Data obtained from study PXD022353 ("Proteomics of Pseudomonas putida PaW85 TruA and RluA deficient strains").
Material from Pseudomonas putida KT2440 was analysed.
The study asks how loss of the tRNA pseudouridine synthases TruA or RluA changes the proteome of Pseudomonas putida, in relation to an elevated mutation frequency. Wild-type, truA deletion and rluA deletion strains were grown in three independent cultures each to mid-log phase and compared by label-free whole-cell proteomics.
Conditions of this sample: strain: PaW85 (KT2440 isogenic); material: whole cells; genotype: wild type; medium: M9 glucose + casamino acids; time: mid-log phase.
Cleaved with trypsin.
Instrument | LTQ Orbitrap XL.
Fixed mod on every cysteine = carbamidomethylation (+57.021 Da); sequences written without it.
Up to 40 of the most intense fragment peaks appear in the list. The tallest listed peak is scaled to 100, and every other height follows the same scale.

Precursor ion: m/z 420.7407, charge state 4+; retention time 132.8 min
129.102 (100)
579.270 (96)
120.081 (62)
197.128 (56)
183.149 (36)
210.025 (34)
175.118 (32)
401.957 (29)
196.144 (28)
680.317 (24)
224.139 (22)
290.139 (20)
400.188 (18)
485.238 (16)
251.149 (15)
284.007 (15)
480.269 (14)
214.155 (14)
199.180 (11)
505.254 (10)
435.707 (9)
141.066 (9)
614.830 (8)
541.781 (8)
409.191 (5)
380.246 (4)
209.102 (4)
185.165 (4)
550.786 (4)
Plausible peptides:
  QLPLKLVAHTPCFR | 0.99
Modifications: only the fixed ones; Theoretical neutral mass: 1678.9341 Da; Share of listed intensity explained: 50%; Backbone bonds with an ion: 7 of 13; From protein: Serine--tRNA ligase (serS, Q88FT2); Neutral mass: 1678.934 Da; Stretches of unproven order: Q1-L2, P3-L4, L6-A8, P11-F13
Matched peaks:
y4	579.270
F immonium	120.081
y1	175.118
y5	680.317
b2-H2O	224.139
y4++	290.139
y6-H2O++	400.188
y8-H2O++	485.238
y12+++	480.269
a2	214.155
y7-H2O++	435.707
y10++	614.830
y9-H2O++	541.781
y6++	409.191
internal AH	209.102
y9++	550.786